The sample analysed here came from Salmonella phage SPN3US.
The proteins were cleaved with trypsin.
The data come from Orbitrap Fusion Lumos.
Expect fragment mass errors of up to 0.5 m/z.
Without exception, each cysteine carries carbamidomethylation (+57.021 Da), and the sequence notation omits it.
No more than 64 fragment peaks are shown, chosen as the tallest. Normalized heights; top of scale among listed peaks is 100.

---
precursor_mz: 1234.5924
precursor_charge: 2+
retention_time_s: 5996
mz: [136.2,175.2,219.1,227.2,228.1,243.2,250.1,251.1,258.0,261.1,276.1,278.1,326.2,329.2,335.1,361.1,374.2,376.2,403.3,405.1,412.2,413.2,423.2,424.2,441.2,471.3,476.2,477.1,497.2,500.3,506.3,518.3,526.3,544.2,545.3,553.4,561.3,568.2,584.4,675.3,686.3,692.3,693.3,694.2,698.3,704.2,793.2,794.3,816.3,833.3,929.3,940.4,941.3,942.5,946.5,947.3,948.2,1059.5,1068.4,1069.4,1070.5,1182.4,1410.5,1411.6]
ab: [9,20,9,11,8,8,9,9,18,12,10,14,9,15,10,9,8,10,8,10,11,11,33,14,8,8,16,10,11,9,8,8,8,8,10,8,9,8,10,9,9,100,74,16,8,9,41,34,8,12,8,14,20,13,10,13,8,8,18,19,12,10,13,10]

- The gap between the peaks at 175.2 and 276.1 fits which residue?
  A gap of 100.9 fits threonine (T), residue mass 101.0.

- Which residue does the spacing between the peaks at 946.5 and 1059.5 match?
  The spacing comes out at 113.0. That corresponds to leucine or isoleucine (L/I), residue mass 113.1.

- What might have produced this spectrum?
  ADAAM(ox)LDELINNIQFTPGDFTR
Confidence: confident, 99%

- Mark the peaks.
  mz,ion
175.2,y1
258.0,b3
276.1,y2
329.2,b4
423.2,y3
476.2,b5
561.3,a6
675.3,y6-NH3
686.3,b7-H2O
692.3,y6
704.2,b7
793.2,y7
833.3,b8
940.4,y8
946.5,b9
1059.5,b10
1068.4,y9